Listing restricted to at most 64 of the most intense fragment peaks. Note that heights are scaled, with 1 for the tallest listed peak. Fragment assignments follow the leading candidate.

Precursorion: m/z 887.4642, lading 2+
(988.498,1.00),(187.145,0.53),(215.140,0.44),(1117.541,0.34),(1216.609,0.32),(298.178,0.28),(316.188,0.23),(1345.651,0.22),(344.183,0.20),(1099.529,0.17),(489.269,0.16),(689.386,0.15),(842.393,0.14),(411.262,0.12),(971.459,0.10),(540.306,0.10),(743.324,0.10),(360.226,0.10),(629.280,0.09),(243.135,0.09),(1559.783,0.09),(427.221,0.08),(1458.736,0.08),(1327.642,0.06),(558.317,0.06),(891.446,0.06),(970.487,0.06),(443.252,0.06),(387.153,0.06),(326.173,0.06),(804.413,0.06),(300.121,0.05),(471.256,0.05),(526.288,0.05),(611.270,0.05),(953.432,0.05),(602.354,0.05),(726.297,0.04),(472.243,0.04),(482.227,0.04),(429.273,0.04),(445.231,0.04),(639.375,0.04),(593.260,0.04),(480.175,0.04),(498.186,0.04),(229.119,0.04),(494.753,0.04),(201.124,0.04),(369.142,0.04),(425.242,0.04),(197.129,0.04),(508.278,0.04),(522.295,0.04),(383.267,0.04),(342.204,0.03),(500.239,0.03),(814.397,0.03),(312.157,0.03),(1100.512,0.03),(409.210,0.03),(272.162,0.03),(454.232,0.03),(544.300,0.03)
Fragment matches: 360.226 is y3, 489.269 is y4, 602.354 is y5, 689.386 is y6, 804.413 is y7, 891.446 is y8, 988.498 is y9, 494.753 is y9²⁺, 1117.541 is y10, 1216.609 is y11, 1345.651 is y12, 1458.736 is y13, 1559.783 is y14, 215.140 is b2, 316.188 is b3, 429.273 is b4, 558.317 is b5, 471.256 is y4-H2O, 472.243 is y4-NH3, 970.487 is y9-H2O, 1099.529 is y10-H2O, 1100.512 is y10-NH3, 1327.642 is y12-H2O, 197.129 is b2-H2O, 298.178 is b3-H2O, 411.262 is b4-H2O, 540.306 is b5-H2O, 639.375 is b6-H2O, 187.145 is a2, 201.124 is int SI, 229.119 is int EV, 243.135 is int LE, 300.121 is int PSD, 326.173 is int VEP, 342.204 is int LEV, 344.183 is int TLE, 387.153 is int PSDS, 443.252 is int TLEV, 500.239 is int PSDSI, 629.280 is int PSDSIE
Likeliest peptide: TITLEVEPSDSIENVK (confidence 0.50); alternatively TITLEVEPSDSLENVK (confidence 0.50)
Leucine and isoleucine cannot be told apart here.
Measured neutral mass: 1772.914 Da

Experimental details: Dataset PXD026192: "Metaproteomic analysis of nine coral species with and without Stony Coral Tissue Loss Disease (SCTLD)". Metaproteomic survey of the coral holobiont in nine reef-building coral species sampled as apparently healthy colonies or colonies with Stony Coral Tissue Loss Disease (SCTLD), to find molecular traits of disease progression shared across species. The runs here cover six species. Sample details: organism: Colpophyllia natans; material: coral nubbin (tissue with skeleton). Protease for the digest: trypsin. Measurements were performed with Orbitrap Fusion Lumos as the instrument.